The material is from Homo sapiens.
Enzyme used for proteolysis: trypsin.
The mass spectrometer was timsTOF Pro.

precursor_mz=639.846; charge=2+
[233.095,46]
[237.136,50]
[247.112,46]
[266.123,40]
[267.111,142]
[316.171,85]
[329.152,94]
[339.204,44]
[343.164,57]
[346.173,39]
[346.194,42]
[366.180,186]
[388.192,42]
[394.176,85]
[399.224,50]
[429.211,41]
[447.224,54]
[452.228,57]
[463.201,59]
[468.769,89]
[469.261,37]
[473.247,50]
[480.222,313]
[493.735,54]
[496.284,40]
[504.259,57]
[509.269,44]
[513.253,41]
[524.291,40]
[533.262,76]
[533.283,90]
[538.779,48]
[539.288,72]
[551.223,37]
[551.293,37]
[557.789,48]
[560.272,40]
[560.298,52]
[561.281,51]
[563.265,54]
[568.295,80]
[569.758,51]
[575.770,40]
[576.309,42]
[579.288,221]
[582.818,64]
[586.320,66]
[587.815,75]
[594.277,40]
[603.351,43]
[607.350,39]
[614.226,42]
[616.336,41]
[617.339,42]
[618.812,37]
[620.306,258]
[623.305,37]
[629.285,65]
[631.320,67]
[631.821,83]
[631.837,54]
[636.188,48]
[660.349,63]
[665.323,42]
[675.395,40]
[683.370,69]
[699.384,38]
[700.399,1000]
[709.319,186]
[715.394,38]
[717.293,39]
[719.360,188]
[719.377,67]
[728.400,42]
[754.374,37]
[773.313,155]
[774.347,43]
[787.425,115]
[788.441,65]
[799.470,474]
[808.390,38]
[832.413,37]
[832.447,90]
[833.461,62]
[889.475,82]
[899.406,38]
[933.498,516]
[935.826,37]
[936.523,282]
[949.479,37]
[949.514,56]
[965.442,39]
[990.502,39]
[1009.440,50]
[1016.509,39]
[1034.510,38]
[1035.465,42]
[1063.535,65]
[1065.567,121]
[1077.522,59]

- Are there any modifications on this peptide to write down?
  No modifications to list.

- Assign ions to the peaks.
  603.351 = y5, 700.399 = y6, 799.470 = y7, 936.523 = y8, 468.769 = y8^2, 1065.567 = y9, 533.283 = y9^2, 582.818 = y10^2, 343.164 = b3, 480.222 = b4, 579.288 = b5, 586.320 = y5-NH3, 683.370 = y6-NH3, 524.291 = y9-H2O^2, 463.201 = b4-NH3, 561.281 = b5-H2O, 452.228 = a4, 551.293 = a5, 631.320 = precursor-NH3^2, 631.821 = precursor-NH3^2 isotope

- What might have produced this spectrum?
  NVEHVPLSLDR
Estimated confidence: 99%

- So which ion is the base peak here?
  m/z: 700.399 | Ion: y6 | Description: the last 6 residues (PLSLDR), charge 1+

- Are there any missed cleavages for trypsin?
  Zero.

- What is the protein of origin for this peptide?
  Proteasome subunit beta type-1 (PSMB1, P20618), residues 188 to 198.

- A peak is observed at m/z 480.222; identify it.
  Peak at m/z 480.222, assigned b4: the first 4 residues (NVEH), charge 1+.